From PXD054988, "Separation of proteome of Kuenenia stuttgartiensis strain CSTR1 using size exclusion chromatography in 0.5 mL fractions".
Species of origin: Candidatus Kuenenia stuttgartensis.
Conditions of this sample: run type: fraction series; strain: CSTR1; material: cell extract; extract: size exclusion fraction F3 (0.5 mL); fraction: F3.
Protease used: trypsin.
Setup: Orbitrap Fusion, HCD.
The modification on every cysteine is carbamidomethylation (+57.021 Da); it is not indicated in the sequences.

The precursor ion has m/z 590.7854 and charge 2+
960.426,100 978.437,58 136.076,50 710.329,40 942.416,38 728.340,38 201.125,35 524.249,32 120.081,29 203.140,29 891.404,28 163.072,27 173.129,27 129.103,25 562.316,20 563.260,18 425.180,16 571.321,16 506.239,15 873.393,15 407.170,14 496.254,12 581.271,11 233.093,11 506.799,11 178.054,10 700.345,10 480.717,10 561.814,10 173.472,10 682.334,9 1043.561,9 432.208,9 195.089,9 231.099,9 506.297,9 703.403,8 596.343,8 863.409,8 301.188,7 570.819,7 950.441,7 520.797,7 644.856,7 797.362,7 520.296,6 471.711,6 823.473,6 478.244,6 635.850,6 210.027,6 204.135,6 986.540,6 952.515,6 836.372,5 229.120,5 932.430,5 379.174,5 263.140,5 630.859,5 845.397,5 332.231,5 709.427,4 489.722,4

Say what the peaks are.
203.140 y2 +LA, 425.180 b4, 524.249 b5 +V, 581.271 b6 +G, 728.340 b7 +F, 891.404 b8 +Y, 978.437 b9 +S, 489.722 b9++, 407.170 b4-H2O, 506.239 b5-H2O, 563.260 b6-H2O, 710.329 b7-H2O, 873.393 b8-H2O, 960.426 b9-H2O, 480.717 b9-H2O++, 496.254 a5, 700.345 a7, 863.409 a8, 950.441 a9, 173.129 internal-SL-CO, 201.125 internal-SL, 120.081 immonium F, 136.076 immonium Y

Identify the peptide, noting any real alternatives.
EGTHVGFYSLA (confidence 0.99)

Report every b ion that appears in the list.
b4, b5, b6, b7, b8 and b9.

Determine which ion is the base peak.
m/z: 960.426 | Ion: b9-H2O | Description: the first 9 residues (EGTHVGFYS), charge 1+ after loss of water

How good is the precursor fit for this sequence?
That is an error of +0.2 ppm, since the calculated m/z is 590.7853.